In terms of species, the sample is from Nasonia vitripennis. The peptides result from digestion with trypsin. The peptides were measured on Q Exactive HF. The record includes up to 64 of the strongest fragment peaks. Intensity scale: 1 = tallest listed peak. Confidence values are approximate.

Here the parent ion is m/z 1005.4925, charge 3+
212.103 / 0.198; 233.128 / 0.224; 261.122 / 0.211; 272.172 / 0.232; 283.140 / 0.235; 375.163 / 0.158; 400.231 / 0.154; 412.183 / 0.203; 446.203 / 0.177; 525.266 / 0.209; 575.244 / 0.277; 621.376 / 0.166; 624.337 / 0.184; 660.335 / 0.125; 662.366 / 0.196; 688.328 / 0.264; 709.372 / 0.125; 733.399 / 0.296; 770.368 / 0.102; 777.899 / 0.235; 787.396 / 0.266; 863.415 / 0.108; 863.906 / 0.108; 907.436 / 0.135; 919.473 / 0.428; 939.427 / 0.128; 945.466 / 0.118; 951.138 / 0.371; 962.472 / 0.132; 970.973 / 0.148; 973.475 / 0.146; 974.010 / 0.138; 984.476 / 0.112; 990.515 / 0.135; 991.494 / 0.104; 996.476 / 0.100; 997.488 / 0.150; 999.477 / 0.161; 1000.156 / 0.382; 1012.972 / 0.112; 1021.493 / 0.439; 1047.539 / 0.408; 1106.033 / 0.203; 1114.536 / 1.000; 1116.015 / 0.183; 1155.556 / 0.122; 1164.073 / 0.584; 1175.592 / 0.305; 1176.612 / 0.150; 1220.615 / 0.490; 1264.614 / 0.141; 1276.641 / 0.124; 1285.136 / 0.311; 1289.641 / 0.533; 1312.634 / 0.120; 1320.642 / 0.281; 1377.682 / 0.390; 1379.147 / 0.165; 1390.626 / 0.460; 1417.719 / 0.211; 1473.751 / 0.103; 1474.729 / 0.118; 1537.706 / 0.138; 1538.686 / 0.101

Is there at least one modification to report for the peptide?
None to report.

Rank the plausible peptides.
YPNAELVWTQEEHKNQGAWAYVQPR (0.99)

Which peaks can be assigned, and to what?
| m/z | ion |
|---|---|
| 272.172 | y2+ |
| 400.231 | y3+ |
| 662.366 | y5+ |
| 733.399 | y6+ |
| 919.473 | y7+ |
| 990.515 | y8+ |
| 1047.539 | y9+ |
| 1175.592 | y10+ |
| 1289.641 | y11+ |
| 1417.719 | y12+ |
| 709.372 | y12++ |
| 777.899 | y13++ |
| 970.973 | y16++ |
| 1021.493 | y17++ |
| 1114.536 | y18++ |
| 1164.073 | y19++ |
| 1220.615 | y20++ |
| 1285.136 | y21++ |
| 1320.642 | y22++ |
| 1377.682 | y23++ |
| 951.138 | y24+++ |
| 261.122 | b2+ |
| 375.163 | b3+ |
| 446.203 | b4+ |
| 575.244 | b5+ |
| 688.328 | b6+ |
| 787.396 | b7+ |
| 973.475 | b8+ |
| 863.415 | b14++ |
| 984.476 | b16++ |
| 1012.972 | b17++ |
| 962.472 | y16-NH3++ |
| 1106.033 | y18-NH3++ |
| 1155.556 | y19-NH3++ |
| 770.368 | b7-NH3+ |
| 233.128 | a2+ |
| 660.335 | a6+ |
| 999.477 | precursor-H2O+++ |
| 212.103 | PN internal |
| 283.140 | PNA internal |
| 412.183 | PNAE internal |
| 525.266 | PNAEL internal |
| 624.337 | PNAELV internal |